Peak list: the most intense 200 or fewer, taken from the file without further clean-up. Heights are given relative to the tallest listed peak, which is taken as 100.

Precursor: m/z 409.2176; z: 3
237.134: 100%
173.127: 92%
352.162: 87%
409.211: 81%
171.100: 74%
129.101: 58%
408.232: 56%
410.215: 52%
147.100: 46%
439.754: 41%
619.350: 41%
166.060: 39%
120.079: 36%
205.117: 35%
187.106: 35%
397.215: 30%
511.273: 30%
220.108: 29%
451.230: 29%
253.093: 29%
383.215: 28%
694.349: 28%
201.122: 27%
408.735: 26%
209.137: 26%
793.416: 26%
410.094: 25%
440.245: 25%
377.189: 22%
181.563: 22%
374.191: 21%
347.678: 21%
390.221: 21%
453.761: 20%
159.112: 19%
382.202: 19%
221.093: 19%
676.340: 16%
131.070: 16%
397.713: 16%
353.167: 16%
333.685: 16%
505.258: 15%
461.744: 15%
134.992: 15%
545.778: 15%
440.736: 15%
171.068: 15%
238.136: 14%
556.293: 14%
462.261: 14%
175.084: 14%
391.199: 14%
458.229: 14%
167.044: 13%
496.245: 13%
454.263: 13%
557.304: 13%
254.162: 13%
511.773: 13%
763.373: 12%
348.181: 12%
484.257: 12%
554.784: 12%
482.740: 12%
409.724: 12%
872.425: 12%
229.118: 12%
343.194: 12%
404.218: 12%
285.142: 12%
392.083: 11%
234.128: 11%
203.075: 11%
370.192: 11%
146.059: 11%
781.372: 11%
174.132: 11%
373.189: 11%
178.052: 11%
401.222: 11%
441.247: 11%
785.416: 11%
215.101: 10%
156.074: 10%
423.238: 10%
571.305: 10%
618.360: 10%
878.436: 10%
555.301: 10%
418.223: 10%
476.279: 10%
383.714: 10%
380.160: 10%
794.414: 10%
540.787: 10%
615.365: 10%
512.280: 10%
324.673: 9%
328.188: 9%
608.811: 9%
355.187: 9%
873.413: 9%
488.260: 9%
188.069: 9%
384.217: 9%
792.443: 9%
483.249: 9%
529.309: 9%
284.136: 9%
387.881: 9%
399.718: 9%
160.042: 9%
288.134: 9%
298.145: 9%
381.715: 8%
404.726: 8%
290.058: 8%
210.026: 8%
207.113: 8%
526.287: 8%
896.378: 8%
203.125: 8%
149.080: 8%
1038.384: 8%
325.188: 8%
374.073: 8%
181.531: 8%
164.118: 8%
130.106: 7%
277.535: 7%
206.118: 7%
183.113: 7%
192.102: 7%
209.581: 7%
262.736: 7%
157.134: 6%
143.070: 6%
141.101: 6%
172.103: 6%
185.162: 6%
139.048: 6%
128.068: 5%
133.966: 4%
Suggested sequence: VHDVKDVLDSV, 99%
Mods: none
Molecular formula: C53H88N14O19
Theoretical neutral mass: 1224.6350 Da
Intensity explained: 25%
Cleavages seen: 8 of 10
Source protein: Dermcidin (DCD, P81605)
Protein's organism: Homo sapiens
Measured neutral mass: 1224.631 Da
Peak identities: 187.11 y2-H2O, 205.12 y2, 206.12 y2 iso1, 209.14 a2, 237.13 b2, 238.14 b2 iso1, 328.19 int(DVL), 343.19 int(DVK), 347.68 b6^2, 348.18 b6^2 iso1, 352.16 b3, 353.17 b3 iso1, 397.22 b7^2, 397.71 b7^2 iso1, 451.23 b4, 453.76 b8^2, 454.26 b8^2 iso1, 511.27 b9^2, 511.77 b9^2 iso1, 512.28 b9^2 iso2, 545.78 b10-H2O^2, 554.78 b10^2, 676.34 b6-H2O, 694.35 b6, 793.42 b7, 794.41 b7 iso1

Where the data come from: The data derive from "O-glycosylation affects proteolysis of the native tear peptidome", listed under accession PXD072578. In terms of species, the sample is from Homo sapiens. Sample conditions: material: tear fluid; extract: endogenous peptides (10 kDa filtrate). No enzymatic digestion preceded the measurement of these peptides. MS instrument: Orbitrap Eclipse | fragmentation: HCD.